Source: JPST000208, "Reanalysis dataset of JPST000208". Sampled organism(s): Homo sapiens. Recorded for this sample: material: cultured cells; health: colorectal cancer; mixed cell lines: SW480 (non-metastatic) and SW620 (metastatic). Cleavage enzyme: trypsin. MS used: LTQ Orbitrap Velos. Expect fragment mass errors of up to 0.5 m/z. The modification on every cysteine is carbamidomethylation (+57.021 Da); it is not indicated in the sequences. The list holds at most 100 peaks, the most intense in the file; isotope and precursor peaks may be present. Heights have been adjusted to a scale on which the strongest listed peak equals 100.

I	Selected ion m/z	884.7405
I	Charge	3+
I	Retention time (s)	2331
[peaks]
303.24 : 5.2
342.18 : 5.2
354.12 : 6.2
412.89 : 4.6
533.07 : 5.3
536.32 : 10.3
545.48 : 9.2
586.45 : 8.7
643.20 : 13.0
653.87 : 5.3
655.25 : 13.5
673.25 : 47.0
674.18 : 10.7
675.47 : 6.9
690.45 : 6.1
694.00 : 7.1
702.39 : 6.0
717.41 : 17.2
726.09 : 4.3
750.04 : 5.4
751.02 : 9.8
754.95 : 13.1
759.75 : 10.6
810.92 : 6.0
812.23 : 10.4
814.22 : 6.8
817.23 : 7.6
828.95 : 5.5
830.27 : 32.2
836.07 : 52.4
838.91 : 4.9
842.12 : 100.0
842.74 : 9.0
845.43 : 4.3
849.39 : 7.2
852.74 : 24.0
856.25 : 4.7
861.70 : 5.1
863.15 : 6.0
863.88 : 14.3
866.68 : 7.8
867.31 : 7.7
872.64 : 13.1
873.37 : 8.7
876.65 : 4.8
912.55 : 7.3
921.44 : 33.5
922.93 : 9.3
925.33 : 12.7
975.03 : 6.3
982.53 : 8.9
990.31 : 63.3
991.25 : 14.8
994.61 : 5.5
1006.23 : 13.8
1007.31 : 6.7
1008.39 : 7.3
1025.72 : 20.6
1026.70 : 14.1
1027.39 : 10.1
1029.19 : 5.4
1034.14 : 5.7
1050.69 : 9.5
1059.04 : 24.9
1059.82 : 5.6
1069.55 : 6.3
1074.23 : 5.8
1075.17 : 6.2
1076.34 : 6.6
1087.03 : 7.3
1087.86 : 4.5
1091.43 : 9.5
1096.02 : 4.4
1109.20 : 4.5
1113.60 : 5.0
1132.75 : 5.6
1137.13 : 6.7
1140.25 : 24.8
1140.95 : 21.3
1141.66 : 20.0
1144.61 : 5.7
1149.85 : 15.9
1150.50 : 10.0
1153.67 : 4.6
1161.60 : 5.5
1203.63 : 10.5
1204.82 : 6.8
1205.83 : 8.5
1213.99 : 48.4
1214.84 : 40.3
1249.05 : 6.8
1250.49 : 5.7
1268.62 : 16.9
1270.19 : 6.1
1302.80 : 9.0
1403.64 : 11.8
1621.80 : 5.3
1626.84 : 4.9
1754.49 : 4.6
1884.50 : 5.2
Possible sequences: {"PKFYCDYCDTYLTHDSPSVRK": 0.99}
Modifications: only the fixed ones | Error: +8.0 ppm | Backbone bonds with an ion: 14 of 20 | From protein: U1 small nuclear ribonucleoprotein C (SNRPC, P09234) | Location: 2-22 | Taxon: Homo sapiens | Order not shown by the fragments: C5-D6, Y7-C8, Y11-L12, H14-D15, P17-V19
Peak identities: y2 303.24; b4 536.32; y5 586.45; y6 673.25; y6 13C 674.18; y12 2+ 702.39; y13-H2O 2+ or b18 3+ 751.02; y13 2+ 759.75; b20 3+ 836.07; y20 3+ 852.74; y15 2+ 921.44; y8 925.33; b15 2+ 990.31; b16 2+ 1034.14; y17 2+ 1059.04; y18 2+ 1140.25; y19 2+ 1213.99; y11 1302.80; y12 1403.64; b12 1626.84